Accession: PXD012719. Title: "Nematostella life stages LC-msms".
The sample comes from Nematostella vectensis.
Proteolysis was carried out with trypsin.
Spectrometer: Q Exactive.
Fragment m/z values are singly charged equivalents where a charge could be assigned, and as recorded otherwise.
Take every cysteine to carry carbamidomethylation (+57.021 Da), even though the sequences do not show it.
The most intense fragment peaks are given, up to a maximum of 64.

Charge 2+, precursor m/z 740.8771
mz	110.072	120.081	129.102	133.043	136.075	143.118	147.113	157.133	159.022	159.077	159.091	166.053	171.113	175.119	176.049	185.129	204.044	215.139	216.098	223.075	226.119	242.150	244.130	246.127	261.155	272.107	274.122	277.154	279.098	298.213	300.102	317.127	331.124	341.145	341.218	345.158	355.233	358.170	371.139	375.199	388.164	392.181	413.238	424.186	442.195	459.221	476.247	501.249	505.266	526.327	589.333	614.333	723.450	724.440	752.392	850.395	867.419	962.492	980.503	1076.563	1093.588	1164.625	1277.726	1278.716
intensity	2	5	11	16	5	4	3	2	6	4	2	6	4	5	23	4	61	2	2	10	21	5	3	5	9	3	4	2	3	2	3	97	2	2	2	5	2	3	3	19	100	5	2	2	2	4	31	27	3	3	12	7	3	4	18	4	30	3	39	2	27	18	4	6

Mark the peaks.
147.11 -> y1 +K | 261.16 -> y2 +N | 375.20 -> y3 +N | 476.25 -> y4 +T | 589.33 -> y5 +L | 752.39 -> y6 +Y | 867.42 -> y7 +D | 980.50 -> y8 +L | 1093.59 -> y9 +L | 1164.63 -> y10 +A | 204.04 -> b1 +[+43.0058]-C | 317.13 -> b2 +L | 388.16 -> b3 +A | 501.25 -> b4 +L | 614.33 -> b5 +L | 129.10 -> y1-H2O | 244.13 -> y2-NH3 | 358.17 -> y3-NH3 | 459.22 -> y4-NH3 | 850.40 -> y7-NH3 | 962.49 -> y8-H2O | 1076.56 -> y9-NH3 | 176.05 -> a1 | 157.13 -> int. LA-CO | 185.13 -> int. LA | 215.14 -> int. LT | 216.10 -> int. TN | 277.15 -> int. YL | 279.10 -> int. DY | 298.21 -> int. LAL | 392.18 -> int. LDY | 413.24 -> int. ALLD | 505.27 -> int. LLDY | 133.04 -> Imm-C(cam) | 136.08 -> Imm-Y

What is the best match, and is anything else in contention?
  [+43.0058]-CLALLDYLTNNK (probable)

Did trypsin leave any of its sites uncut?
Missed cleavages: none.